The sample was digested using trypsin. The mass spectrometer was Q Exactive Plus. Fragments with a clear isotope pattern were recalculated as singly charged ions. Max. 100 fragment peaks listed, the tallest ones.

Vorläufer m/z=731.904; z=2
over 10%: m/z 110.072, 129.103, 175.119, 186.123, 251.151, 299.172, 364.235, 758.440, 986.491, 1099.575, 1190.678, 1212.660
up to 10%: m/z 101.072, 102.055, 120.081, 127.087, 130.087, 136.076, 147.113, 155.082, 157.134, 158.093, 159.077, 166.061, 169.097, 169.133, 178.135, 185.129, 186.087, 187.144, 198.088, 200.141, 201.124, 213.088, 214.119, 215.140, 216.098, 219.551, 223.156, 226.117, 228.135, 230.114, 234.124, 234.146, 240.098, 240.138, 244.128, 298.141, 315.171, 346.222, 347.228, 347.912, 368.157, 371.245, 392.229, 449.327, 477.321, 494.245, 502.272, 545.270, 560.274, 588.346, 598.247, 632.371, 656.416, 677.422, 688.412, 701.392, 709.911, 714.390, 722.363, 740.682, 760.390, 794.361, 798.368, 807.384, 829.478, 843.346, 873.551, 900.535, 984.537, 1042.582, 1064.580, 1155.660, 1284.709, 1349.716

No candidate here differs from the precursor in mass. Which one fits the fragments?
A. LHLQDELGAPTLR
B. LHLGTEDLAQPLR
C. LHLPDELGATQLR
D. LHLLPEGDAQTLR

D, i.e. LHLLPEGDAQTLR.

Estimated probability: 99%
Identified fragments: 101.07 imm Q, 102.06 imm E, 110.07 imm H, 158.09 y1-NH3, 175.12 y1, 187.14 internal TL-CO, 215.14 internal TL, 223.16 a2, 230.11 internal QT, 251.15 b2, 346.22 b3-H2O, 364.24 b3, 371.25 y3-H2O, 449.33 a4, 477.32 b4, 588.35 y5, 598.25 internal PEGDAQ, 760.39 y7, 986.49 y9, 1099.58 y10, 1212.66 y11, 1349.72 y12